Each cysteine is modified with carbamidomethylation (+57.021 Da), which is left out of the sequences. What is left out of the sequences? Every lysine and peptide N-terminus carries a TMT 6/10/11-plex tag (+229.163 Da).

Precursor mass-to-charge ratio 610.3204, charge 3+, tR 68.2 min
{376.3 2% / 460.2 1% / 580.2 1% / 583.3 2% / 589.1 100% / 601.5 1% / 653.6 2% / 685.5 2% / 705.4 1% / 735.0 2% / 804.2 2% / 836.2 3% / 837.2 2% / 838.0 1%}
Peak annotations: -
Match: DDNMFQIGKM[Oxidation]R
Match probability: 50%
Alternative assignments: DDNM[Oxidation]FQIGKMR 10%; none of these 40%
The peaks do not settle the modification site.
Observed mass: 1827.939 Da

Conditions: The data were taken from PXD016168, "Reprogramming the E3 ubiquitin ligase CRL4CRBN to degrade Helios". Species sampled: Homo sapiens. Sample details: run type: fraction series; strain: Jurkat; material: cells; health: T-cell acute lymphoblastic leukemia cell line; time: 4 hours; tmt channels: vehicle (DMSO) x3, ALV1 1 µM, ALV2 1 µM; fraction: 7. The digest was prepared with trypsin. The peptide ions were fragmented by CID; the mass spectrometer was Orbitrap Fusion Lumos. Expect fragment mass errors of up to 0.5 m/z.